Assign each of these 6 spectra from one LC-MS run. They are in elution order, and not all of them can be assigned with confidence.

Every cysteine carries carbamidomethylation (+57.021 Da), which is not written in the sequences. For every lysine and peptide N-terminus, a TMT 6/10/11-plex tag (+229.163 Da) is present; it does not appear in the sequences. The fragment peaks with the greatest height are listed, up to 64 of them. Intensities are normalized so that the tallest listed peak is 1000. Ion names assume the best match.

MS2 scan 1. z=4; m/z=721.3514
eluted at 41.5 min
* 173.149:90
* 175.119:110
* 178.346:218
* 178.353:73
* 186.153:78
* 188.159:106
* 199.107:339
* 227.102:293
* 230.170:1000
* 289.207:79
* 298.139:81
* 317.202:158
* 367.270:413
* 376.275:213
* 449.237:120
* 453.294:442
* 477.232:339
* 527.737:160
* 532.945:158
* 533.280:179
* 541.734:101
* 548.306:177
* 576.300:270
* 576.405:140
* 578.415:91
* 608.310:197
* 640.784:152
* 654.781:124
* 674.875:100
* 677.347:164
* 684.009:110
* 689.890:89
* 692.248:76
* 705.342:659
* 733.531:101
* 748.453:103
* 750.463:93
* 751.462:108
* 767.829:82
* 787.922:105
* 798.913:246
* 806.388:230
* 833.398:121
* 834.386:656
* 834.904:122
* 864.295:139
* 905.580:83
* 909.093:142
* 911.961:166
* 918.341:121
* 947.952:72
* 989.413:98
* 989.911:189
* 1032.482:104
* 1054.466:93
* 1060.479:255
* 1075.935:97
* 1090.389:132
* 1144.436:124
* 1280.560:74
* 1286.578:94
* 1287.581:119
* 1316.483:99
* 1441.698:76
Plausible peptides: no reliable match

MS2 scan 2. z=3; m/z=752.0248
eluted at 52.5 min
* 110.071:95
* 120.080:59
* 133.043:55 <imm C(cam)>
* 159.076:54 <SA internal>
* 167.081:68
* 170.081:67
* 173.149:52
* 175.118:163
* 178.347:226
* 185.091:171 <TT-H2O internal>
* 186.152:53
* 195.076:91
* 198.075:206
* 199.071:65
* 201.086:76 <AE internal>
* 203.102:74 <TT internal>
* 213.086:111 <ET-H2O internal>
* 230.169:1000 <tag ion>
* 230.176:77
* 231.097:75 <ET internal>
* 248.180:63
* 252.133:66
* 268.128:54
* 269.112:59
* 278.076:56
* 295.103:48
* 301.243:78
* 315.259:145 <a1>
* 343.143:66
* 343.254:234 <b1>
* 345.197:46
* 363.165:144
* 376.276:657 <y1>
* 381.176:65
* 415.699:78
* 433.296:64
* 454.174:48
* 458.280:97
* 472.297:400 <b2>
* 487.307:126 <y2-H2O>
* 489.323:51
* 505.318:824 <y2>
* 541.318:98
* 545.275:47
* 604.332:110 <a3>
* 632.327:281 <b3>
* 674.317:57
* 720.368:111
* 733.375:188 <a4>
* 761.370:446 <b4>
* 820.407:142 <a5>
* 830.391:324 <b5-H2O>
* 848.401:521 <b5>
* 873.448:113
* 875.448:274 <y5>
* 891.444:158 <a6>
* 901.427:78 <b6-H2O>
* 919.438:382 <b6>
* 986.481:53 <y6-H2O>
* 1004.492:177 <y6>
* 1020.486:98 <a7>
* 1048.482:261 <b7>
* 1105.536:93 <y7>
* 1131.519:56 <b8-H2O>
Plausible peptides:
#1 IECESAETTED[-18.0106]CIEK (90%)
Formula: C87[13C]8H154N20[15N]2O36S2

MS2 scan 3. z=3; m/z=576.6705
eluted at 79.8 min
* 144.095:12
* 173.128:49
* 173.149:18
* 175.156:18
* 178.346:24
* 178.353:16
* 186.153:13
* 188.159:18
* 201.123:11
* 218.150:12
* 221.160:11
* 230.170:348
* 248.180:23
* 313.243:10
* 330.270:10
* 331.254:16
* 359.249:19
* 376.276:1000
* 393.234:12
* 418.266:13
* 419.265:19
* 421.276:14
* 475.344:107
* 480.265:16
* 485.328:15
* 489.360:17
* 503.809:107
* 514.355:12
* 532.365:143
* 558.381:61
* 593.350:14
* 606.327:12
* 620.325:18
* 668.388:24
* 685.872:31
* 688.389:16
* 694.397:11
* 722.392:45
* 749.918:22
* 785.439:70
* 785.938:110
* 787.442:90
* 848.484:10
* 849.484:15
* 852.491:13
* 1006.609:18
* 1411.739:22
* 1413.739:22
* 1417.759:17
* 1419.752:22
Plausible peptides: no confident match

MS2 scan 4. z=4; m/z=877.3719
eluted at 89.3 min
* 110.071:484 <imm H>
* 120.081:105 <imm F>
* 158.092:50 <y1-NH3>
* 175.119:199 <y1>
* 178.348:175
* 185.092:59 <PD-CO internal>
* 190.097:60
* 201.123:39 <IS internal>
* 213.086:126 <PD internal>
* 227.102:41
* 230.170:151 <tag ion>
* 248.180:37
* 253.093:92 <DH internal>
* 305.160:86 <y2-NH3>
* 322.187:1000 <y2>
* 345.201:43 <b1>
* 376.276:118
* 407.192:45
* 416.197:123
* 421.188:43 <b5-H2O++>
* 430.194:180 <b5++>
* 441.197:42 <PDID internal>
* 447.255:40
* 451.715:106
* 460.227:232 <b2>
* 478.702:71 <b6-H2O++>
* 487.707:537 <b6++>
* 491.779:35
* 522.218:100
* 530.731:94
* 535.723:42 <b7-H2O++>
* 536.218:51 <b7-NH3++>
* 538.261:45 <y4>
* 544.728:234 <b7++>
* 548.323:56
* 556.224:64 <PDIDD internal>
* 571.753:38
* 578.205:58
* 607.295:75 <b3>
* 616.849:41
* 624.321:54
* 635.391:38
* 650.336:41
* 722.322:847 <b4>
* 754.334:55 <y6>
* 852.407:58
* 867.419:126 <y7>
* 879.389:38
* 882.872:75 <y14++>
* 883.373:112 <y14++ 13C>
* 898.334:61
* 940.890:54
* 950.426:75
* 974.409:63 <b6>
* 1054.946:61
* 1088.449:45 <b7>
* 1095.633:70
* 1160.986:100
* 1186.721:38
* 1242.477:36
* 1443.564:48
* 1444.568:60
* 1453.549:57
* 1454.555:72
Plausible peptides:
#1 DDFDHDNVPDIDDICPENFDISETDFR plus a sodium ion in place of a proton (+21.982 Da), site not determined (90%)

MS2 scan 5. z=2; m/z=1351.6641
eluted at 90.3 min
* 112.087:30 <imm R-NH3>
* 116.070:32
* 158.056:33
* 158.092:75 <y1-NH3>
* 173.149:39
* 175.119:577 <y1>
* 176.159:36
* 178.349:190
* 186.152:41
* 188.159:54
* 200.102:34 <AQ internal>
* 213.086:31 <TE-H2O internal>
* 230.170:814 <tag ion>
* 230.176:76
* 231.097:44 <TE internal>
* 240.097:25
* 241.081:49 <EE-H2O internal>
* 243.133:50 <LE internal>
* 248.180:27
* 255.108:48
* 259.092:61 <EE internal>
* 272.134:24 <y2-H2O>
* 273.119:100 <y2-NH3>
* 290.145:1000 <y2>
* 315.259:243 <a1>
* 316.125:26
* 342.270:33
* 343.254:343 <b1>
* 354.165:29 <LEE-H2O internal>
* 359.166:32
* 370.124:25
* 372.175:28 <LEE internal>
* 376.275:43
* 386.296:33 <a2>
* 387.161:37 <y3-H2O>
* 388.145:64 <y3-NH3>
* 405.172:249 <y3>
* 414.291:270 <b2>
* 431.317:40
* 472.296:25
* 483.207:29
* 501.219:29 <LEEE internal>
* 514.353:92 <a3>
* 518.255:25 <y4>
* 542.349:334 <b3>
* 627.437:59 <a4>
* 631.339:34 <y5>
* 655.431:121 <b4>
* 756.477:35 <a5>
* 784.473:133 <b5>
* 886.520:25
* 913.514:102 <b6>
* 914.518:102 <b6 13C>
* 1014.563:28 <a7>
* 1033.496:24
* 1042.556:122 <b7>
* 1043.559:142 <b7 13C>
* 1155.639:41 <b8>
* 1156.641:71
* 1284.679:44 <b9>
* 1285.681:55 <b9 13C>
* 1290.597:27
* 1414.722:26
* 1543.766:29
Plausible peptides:
#1 IAQLEEELEEEQGNTELIN[+0.9840]DR (99%)
Formula: C110[13C]4H185N28[15N]O46

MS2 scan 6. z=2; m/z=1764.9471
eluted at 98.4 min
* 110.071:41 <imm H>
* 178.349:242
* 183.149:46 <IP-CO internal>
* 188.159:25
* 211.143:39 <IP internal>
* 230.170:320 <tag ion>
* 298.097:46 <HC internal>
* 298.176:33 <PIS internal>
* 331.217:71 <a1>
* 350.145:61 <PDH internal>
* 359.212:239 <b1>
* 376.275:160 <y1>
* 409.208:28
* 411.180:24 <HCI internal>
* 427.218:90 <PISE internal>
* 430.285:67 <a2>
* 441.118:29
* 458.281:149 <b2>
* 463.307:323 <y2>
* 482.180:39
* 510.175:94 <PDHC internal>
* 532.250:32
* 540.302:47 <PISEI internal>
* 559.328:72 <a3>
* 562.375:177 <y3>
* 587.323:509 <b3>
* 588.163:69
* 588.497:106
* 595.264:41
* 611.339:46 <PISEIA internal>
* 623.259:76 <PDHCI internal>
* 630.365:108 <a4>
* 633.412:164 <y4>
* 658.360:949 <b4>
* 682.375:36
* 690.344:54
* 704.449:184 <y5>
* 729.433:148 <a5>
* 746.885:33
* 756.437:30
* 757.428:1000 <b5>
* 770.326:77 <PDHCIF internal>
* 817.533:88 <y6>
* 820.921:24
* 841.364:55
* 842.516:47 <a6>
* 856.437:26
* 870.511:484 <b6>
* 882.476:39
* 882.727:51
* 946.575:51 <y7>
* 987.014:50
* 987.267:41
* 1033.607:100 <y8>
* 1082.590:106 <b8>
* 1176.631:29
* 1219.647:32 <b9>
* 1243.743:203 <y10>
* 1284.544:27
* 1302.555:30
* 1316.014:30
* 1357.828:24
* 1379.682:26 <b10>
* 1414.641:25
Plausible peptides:
#1 EVEAVIPDHCIFASNTSALPISEIAAVSK via the M+2 peak (98%)
Formula: C151[13C]8H258N36[15N]2O49S

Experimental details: Organisms in this study: Homo sapiens and Mus musculus. The sample: material: patient-derived xenograft tumor; clinical group: ER-positive breast cancer; fraction: 04. The digesting enzyme was trypsin. The instrument in this experiment was LTQ Orbitrap; ions were fragmented by HCD.